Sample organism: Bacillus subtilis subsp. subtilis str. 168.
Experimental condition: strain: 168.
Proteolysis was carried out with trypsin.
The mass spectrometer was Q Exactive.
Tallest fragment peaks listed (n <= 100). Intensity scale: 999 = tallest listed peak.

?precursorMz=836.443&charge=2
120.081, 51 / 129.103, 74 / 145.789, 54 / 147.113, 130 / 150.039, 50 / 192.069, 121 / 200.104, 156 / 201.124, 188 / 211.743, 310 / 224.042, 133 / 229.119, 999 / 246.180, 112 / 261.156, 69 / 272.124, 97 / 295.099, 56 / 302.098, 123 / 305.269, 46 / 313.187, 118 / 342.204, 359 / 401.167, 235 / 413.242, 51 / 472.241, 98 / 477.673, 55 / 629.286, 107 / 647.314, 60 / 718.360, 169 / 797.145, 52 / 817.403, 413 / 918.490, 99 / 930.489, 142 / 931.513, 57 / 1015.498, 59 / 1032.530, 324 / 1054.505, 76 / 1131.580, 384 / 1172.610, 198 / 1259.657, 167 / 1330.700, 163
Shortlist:
- VEIAQVNTVDIEDVK (secure, 99%)
Mods: none; Molecular formula: C72H122N18O27; Theoretical neutral mass: 1670.8727 Da; Matched intensity: 59%; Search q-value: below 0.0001; Protein match: Manganese-dependent inorganic pyrophosphatase (ppaC, P37487); Residues: 214-228; Organism: Bacillus subtilis; Neutral mass: 1670.871 Da; Residues whose order the peaks leave open: V1-E2, T8-V9, D10-D13
Peak assignments: 129.103 [y1-H2O], 147.113 [y1], 200.104 [AQ internal], 201.124 [a2], 229.119 [b2], 246.180 [y2], 313.187 [IAQ internal], 342.204 [b3], 413.242 [b4], 472.241 [y4-H2O], 718.360 [y6], 918.490 [y8], 1015.498 [y9-NH3], 1032.530 [y9], 1131.580 [y10], 1259.657 [y11], 1330.700 [y12]